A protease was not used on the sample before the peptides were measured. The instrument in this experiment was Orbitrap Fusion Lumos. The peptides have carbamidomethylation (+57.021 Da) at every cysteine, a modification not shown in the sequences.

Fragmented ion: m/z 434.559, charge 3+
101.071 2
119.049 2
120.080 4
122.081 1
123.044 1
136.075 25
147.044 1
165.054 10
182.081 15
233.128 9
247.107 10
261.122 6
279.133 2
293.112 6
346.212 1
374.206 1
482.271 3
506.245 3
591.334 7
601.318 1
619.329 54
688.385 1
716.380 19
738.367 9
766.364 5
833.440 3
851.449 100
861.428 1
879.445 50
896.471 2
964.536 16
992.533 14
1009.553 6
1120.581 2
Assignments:
m/z 182.081: y1
m/z 482.271: b4
m/z 619.329: b5
m/z 716.380: b6
m/z 879.445: b7
m/z 992.533: b8
m/z 1120.581: b9
m/z 293.112: y2-NH3
m/z 233.128: b4-NH3 2+
m/z 601.318: b5-H2O
m/z 861.428: b7-H2O
m/z 591.334: a5
m/z 688.385: a6
m/z 851.449: a7
m/z 964.536: a8
m/z 261.122: PY internal
m/z 374.206: PYI internal
m/z 506.245: PRDH internal
m/z 766.364: PRDHPY internal
m/z 101.071: immonium Q
m/z 136.075: immonium Y
Putative peptide: IPRDHPYIQY (99%)
PTMs: none | Theoretical neutral mass: 1300.6564 Da | Share of listed intensity explained: 87% | Bond coverage: 6 of 9 | From protein: Symplekin (SYMPK, Q92797) | Protein positions: 216-225 | Order taken from the database: I1-D4